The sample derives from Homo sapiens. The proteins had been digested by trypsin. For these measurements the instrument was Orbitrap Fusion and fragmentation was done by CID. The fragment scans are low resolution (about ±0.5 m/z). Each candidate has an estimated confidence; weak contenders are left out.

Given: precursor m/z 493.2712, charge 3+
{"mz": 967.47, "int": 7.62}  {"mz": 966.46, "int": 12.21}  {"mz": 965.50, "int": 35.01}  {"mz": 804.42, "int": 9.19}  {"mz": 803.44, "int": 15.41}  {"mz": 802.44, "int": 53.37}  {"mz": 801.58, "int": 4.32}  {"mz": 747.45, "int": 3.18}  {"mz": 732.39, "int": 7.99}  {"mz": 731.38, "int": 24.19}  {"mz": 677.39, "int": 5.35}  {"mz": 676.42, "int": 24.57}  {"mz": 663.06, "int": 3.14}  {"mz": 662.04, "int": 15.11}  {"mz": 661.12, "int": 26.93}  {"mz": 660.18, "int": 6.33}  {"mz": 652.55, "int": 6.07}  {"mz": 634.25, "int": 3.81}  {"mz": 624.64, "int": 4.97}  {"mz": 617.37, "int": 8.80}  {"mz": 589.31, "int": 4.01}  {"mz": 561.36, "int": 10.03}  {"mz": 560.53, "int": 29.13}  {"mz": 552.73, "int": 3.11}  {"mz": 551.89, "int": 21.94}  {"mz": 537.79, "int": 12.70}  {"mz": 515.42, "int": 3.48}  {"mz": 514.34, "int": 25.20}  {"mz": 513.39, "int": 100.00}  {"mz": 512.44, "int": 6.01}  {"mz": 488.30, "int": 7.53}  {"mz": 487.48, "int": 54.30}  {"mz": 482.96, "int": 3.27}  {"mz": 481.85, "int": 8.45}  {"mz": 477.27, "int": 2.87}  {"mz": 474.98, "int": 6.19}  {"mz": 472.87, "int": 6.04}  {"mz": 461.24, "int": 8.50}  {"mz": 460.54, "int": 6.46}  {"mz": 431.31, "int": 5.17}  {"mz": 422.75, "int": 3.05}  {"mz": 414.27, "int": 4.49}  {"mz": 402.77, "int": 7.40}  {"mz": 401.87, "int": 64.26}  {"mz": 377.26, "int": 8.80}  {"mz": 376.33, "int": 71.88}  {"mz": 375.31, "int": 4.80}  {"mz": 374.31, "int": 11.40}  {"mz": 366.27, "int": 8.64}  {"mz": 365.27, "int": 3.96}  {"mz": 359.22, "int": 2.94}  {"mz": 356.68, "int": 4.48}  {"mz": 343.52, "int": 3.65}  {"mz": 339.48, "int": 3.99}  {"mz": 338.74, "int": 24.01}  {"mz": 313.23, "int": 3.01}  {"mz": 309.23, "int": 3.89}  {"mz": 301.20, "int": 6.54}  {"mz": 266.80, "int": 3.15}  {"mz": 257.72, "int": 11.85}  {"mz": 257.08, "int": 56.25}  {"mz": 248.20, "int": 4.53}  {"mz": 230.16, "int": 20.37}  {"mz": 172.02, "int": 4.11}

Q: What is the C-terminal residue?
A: Lysine, K.

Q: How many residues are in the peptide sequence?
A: The peptide has 9 residues.

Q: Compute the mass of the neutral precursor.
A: From (m/z − 1.00728) × 3 we get 1476.792 Da.

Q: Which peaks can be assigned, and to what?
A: y1 +K[TMT6plex] at 376.33; y2 +H at 513.39; y2 2+ at 257.08; y3 +Y at 676.42; y3 2+ at 338.74; y4 +A at 747.45; y4 2+ at 374.31; y5 2+ +N at 431.31; y8 2+ +C[Carbamidomethyl]VG at 589.31; b1 +[TMT6plex]-A at 301.20; b2 +C[Carbamidomethyl] at 461.24; b4 +VG at 617.37; b4 2+ at 309.23; b5 +N at 731.38; b5 2+ at 366.27; b6 +A at 802.44; b6 2+ at 401.87; b7 +Y at 965.50; b8 2+ +H at 551.89; prec-H2O 3+ at 487.48; y1 isotope at 377.26; y2 isotope at 514.34; y3 isotope at 677.39; b5 isotope at 732.39; b6 isotope at 803.44; b7 isotope at 966.46

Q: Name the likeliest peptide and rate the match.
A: [TMT6plex]-AC[Carbamidomethyl]VGNAYHK[TMT6plex] [confident]

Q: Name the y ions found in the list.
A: y1, y2, y3, y4, y5 and y8.